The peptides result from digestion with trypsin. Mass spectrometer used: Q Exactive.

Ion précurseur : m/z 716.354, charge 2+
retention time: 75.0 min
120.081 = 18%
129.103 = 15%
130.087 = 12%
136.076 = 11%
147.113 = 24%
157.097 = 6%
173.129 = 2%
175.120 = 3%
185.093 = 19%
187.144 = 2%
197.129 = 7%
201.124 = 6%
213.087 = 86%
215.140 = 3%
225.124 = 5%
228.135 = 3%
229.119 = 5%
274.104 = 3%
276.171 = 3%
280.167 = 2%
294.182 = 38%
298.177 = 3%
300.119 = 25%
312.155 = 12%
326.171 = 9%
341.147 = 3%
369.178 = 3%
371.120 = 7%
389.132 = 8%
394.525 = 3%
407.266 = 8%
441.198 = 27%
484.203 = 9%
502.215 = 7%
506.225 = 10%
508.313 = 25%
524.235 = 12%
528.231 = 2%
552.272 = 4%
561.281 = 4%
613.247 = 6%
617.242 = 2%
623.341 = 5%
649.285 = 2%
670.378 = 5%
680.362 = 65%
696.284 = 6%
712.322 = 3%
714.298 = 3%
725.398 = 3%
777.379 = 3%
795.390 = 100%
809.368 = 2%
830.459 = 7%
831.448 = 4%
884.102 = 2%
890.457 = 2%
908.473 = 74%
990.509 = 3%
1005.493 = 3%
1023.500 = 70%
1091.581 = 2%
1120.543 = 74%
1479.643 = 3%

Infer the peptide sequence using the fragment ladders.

Converting the precursor at m/z 716.354 (2+) to neutral mass gives 1430.693 Da.

y ladder (C-terminus first), start = water + proton (19.018):
y1 147.113: +128.095 = K
y2 294.182: +147.069 = F
y3 407.266: +113.084 = L/I
y4 508.313: +101.047 = T
y5 623.341: +115.028 = D
y6 680.362: +57.021 = G
y7 795.390: +115.028 = D
y8 908.473: +113.083 = L/I
y9 1023.500: +115.027 = D
y10 1120.543: +97.043 = P
What is left from the last y ion to MH+: 311.16 = a gap of unknown composition

b-ion series, N-terminus onward, starting at 1.007 (a proton):
b ion 225.124: +224.117 = a gap of unknown composition
b ion 312.155: +87.031 = S
b ion 524.235: +212.080 = perhaps D + P (order unknown)
b ion 809.368: +285.133 = perhaps E + R, or V + W (order unknown)

Result: <224.117>SPDLDGDTLFK, incomplete where a mass is shown. Mass does not tell L from I, so L stands for either.

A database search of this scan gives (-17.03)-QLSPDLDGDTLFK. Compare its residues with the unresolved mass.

- (-17.03)-QL: calculated 224.116, observed 224.117
The whole peptide comes to 1430.693 Da, against 1430.693 measured.

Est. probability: 99%
Matched peaks:
Imm-F	120.081
y1-H2O+	129.103
y1-NH3+	130.087
y1+	147.113
internal-SP-CO	157.097
internal-LS-CO	173.129
internal-SP	185.093
internal-TL-CO	187.144
a2+	197.129
internal-LS	201.124
internal-PD	213.087
internal-TL	215.140
b2+	225.124
internal-DL	229.119
internal-GDT	274.104
y2-H2O+	276.171
internal-LSP-H2O	280.167
y2+	294.182
internal-LSP	298.177
internal-SPD	300.119
b3+	312.155
internal-PDL	326.171
internal-DGDT	389.132
y3+	407.266
internal-PDLD	441.198
b5-H2O+	506.225
y4+	508.313
b5+	524.235
y10-NH3++	552.272
internal-PDLDGD	613.247
y5+	623.341
y6+	680.362
y7-H2O+	777.379
y7+	795.390
b8+	809.368
y8-H2O+	890.457
y8+	908.473
y9-H2O+	1005.493
y9+	1023.500
y10+	1120.543